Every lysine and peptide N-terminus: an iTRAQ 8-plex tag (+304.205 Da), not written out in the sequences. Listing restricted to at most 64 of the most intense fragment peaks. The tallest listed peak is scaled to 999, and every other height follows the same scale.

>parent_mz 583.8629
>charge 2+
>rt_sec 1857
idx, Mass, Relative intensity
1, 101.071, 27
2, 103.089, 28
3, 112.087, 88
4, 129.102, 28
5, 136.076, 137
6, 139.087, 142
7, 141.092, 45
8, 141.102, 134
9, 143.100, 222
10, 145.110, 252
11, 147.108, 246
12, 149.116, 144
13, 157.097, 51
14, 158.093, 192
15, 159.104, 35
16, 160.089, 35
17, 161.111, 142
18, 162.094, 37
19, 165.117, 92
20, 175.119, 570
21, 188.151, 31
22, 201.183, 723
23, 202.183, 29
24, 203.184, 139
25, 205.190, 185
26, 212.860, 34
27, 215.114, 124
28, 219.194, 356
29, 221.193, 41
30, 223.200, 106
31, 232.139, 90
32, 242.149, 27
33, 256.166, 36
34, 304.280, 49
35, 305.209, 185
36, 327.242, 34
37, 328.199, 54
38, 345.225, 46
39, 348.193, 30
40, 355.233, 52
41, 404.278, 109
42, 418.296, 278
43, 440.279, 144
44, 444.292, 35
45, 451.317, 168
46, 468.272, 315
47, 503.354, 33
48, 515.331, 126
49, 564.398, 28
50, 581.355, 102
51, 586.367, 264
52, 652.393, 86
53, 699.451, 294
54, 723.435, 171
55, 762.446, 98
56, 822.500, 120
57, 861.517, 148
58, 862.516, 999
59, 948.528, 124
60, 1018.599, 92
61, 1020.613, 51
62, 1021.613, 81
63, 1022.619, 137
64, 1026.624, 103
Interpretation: YLAAVLGR (prob. 99%)
Precursor mass error: -1.2 ppm
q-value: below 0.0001
Measured neutral mass: 1165.711 Da
Order not fixed by the main ion series: none
Annotation: 175.12 (y1), 232.14 (y2), 345.23 (y3), 444.29 (y4), 515.33 (y5), 586.37 (y6), 699.45 (y7), 468.27 (b1), 581.36 (b2), 652.39 (b3), 723.44 (b4), 822.50 (b5), 158.09 (y1-NH3), 215.11 (y2-NH3), 328.20 (y3-NH3), 440.28 (a1), 242.15 (internal AAV), 256.17 (internal LAA), 355.23 (internal LAAV), 112.09 (immonium R-NH3), 136.08 (immonium Y)

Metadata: Biological source: Acanthochromis polyacanthus. The sample: material: whole brain; time: juvenile, 5 weeks old; extract: protein, tryptic peptides, SCX fractionated; mixed channels: control and elevated CO2 (short-term, long-term, inter-generational) for sensitive and tolerant parental phenotypes. enzyme=trypsin. Note that the instrument was Q Exactive HF.